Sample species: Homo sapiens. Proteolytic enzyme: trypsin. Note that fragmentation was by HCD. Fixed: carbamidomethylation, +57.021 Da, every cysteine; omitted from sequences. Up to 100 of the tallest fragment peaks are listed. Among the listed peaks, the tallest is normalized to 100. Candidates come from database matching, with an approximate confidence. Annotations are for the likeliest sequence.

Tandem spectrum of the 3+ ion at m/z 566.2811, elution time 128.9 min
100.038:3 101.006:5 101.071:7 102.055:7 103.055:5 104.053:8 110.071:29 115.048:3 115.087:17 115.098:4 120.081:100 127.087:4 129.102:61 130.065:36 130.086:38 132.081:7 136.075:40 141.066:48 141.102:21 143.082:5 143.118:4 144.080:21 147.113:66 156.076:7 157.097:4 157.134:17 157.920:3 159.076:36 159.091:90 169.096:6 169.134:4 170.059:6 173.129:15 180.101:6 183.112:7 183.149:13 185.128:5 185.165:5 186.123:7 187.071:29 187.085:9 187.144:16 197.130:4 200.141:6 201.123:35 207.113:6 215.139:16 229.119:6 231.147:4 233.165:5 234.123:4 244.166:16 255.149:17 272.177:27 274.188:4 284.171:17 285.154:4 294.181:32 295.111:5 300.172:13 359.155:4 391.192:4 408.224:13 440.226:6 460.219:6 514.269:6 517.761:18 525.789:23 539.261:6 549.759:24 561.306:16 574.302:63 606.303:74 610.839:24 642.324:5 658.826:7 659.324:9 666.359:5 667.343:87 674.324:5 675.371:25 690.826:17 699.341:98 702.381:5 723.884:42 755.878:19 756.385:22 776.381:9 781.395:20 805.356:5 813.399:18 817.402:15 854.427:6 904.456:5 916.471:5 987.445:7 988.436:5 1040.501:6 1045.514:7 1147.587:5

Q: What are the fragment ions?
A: [(147.113, "y1"), (294.181, "y2"), (408.224, "y3"), (549.759, "y8^2+"), (606.303, "y9^2+"), (699.341, "y10^2+"), (755.878, "y11^2+"), (813.399, "y12^2+"), (187.071, "b2"), (129.102, "y1-H2O"), (130.086, "y1-NH3"), (517.761, "y8-CH4SO^2+"), (574.302, "y9-CH4SO^2+"), (667.343, "y10-CH4SO^2+"), (690.826, "y10-NH3^2+"), (723.884, "y11-CH4SO^2+"), (781.395, "y12-CH4SO^2+"), (159.076, "a2"), (104.053, "imm(M)"), (120.081, "imm(F)"), (159.091, "imm(W)"), (756.385, "y11^2+ 13C")]

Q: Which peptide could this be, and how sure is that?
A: ADIWLM[Oxidation]RNSWNFK (confidence 99%)

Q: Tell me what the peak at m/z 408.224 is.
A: mz=408.224; ion=y3; description=the last 3 residues (NFK), charge 1+

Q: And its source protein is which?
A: UDP-glucuronosyltransferase 2B10 (UGT2B10, P36537), residues 252 to 264.

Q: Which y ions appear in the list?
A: y1, y2, y3, y8, y9, y10, y11 and y12.

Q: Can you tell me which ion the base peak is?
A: m/z 120.081 is assigned as imm(F), that is, the immonium ion of phenylalanine.